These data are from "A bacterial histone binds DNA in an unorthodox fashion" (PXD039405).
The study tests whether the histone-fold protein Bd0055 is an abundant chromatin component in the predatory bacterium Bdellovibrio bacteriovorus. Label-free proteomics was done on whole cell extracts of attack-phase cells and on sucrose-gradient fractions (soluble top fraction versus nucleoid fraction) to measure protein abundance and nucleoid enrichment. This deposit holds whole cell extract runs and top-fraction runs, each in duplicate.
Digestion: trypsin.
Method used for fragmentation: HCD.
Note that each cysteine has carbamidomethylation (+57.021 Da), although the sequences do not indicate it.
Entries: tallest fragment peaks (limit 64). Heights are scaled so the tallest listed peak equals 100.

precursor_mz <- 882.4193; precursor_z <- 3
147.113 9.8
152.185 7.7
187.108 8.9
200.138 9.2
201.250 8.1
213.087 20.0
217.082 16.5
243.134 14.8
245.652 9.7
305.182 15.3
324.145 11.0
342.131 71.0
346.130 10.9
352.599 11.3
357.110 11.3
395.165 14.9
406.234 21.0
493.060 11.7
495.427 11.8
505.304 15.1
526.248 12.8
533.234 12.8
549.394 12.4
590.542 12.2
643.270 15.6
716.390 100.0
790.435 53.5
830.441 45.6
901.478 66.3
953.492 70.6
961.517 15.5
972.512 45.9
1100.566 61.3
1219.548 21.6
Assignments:
* 147.11 = y1
* 305.18 = y3
* 505.30 = y5
* 716.39 = y7
* 830.44 = y8
* 901.48 = y9
* 972.51 = y10
* 1219.55 = b13
* 187.11 = y2-NH3
* 200.14 = a3
* 342.13 = int. PDE
Candidates, best first: {"AGVLGGEMM[+15.9949]AQGTPDELAANPNSLTGK": "tentative", "AGVLGGEM[+15.9949]MAQGTPDELAANPNSLTGK": "tentative"}
The site of the modification is ambiguous.
Protein's organism: Bdellovibrio bacteriovorus | Measured neutral mass: 2644.236 Da